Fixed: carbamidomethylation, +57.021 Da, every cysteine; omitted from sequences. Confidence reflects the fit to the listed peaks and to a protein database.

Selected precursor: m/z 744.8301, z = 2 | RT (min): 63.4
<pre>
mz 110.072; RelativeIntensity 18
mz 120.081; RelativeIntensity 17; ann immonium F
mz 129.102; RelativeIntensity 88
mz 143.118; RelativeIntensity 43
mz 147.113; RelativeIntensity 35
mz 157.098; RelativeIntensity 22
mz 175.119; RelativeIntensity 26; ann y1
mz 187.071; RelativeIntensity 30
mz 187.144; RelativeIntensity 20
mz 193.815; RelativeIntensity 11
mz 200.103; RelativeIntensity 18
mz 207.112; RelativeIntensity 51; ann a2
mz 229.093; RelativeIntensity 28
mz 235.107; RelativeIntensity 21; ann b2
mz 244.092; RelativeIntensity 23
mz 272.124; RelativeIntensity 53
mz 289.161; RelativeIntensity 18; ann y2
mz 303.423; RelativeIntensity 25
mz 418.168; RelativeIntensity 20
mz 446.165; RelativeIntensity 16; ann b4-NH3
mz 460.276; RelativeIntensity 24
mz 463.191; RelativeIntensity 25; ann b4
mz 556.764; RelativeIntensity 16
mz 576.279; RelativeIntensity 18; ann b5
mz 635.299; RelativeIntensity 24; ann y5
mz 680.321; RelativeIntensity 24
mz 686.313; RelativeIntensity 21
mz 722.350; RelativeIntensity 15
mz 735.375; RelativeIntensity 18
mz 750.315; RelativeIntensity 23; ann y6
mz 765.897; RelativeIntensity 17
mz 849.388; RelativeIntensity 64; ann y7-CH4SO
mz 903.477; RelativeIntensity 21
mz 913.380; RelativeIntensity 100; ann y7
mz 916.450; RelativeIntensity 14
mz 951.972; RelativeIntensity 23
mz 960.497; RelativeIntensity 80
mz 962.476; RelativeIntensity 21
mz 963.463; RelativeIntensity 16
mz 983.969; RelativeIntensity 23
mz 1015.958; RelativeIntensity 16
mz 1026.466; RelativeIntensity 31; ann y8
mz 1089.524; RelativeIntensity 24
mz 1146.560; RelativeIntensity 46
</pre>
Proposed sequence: SFNNIYDM[+15.9949]AQNR, probability 0.99
Calculated mass: 1487.6463 Da
Bond coverage: 7 of 11
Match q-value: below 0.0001
Protein: Glutamate dehydrogenase (BATR1942_09360, A0ABM5LXZ8)
Residues: 387-398
Precursor neutral mass: 1487.646 Da
Residues whose order the peaks leave open: S1-F2, M8-Q10
Looks chimeric with: GVDAGEGGGDTIELAK, 2+, precursor 744.86. Ions: y1 (147.11); b2 (157.10); b3 (272.12); y4 (460.28); y9 (903.48); y10 (960.50); y12 (1146.56)

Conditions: The sample comes from Bacillus atrophaeus ATCC 9372. Shotgun proteomics was used to catalogue the proteome of Bacillus atrophaeus spores, a biological indicator used to test decontamination procedures. Four spore protein samples were analysed. For digestion, trypsin was used. Source instrument: Q Exactive HF.